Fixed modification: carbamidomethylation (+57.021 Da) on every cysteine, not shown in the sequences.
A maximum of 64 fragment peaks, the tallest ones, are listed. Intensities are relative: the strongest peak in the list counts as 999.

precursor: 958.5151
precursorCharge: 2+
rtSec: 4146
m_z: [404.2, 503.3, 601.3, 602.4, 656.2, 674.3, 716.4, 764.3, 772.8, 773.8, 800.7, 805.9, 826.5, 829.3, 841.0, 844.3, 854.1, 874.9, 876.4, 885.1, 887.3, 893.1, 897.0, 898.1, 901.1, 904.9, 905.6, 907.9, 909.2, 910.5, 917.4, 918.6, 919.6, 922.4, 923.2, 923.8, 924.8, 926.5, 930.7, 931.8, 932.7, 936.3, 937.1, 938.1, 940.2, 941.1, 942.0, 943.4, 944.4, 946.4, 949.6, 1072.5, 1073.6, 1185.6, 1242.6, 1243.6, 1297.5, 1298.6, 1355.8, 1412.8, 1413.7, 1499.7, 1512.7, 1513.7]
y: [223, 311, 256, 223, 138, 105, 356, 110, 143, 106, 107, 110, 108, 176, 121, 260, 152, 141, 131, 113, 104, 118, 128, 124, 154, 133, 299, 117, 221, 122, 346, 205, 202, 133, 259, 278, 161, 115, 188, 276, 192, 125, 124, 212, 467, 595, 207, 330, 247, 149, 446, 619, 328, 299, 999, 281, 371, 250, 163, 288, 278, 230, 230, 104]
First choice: APFTSGLGLENINVVTQR
Posterior probability: 99%
Chemical formula: C84H138N24O27
Precursor error: -0.4 ppm
Intensity explained: 45%
Measured neutral mass: 1915.016 Da
Residues the ladder does not order: P2-T4, T16-R18
Ions assigned: y3 = 404.2 | y4 = 503.3 | y5 = 602.4 | y6 = 716.4 | y7 = 829.3 | y8 = 943.4 | y9 = 1072.5 | y10 = 1185.6 | y11 = 1242.6 | y12 = 1355.8 | y13 = 1412.8 | y14 = 1499.7 | y17++ = 923.2 | b7 = 674.3 | b9 = 844.3 | b15 = 1512.7 | b7-H2O = 656.2 | precursor-H2O++ = 949.6 | y8 M+1 = 944.4 | y9 M+1 = 1073.6 | y11 M+1 = 1243.6 | b15 M+1 = 1513.7

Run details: Cleavage enzyme: trypsin. Note that fragmentation was by CID. Fragments were measured at unit resolution, so match them within 0.5 m/z.